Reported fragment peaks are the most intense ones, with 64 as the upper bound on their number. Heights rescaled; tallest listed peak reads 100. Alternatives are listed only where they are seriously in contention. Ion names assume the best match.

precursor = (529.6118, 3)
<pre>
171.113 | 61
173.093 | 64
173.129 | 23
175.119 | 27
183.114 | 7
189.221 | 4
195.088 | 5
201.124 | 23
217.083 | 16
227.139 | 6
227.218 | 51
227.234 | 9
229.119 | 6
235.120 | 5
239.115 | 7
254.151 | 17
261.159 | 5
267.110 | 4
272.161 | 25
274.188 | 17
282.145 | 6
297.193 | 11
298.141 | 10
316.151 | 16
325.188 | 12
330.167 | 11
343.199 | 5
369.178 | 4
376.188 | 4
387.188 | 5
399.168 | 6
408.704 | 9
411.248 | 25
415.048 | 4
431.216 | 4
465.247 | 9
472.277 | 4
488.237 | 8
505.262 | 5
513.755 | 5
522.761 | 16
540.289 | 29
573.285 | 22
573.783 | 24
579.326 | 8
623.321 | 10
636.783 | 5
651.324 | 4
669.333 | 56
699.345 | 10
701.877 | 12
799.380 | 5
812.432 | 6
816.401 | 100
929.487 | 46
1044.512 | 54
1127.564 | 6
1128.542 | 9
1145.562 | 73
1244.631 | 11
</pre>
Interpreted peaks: 175.119 = y_1 +R | 274.188 = y_2 +V | 411.248 = y_3 +H | 540.289 = y_4 +E | 669.333 = y_5 +E | 816.401 = y_6 +F | 408.704 = y_6^2 | 929.487 = y_7 +L | 465.247 = y_7^2 | 1044.512 = y_8 +D | 522.761 = y_8^2 | 1145.562 = y_9 +T | 573.285 = y_9^2 | 1244.631 = y_10 +V | 171.113 = b_2 +AV | 272.161 = b_3 +T | 343.199 = b_4 +A | 651.324 = y_5-18 | 799.380 = y_6-17 | 513.755 = y_8-18^2 | 1128.542 = y_9-17 | 254.151 = b_3-18 | 325.188 = b_4-18 | 173.093 = int. TA | 173.129 = int. VT-28 | 183.114 = int. VT-18 | 201.124 = int. VT | 217.083 = int. TD | 229.119 = int. DL | 239.115 = int. EH-28 | 261.159 = int. LF | 267.110 = int. EH | 298.141 = int. VTD-18 | 316.151 = int. VTD | 330.167 = int. TDL | 376.188 = int. DLF | 387.188 = int. AVTD | 573.783 = y_9^2 13C
Suggested sequence: AVTAVTDLFEEHVR - very high
Mods: none
Precursor error: +2.2 ppm
Source protein: Adenine phosphoribosyltransferase (aprt, Q6PEI8)
Protein positions: 37-50

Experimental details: Sample: Danio rerio. Peptides were produced with trypsin as the protease. Fragmented by HCD.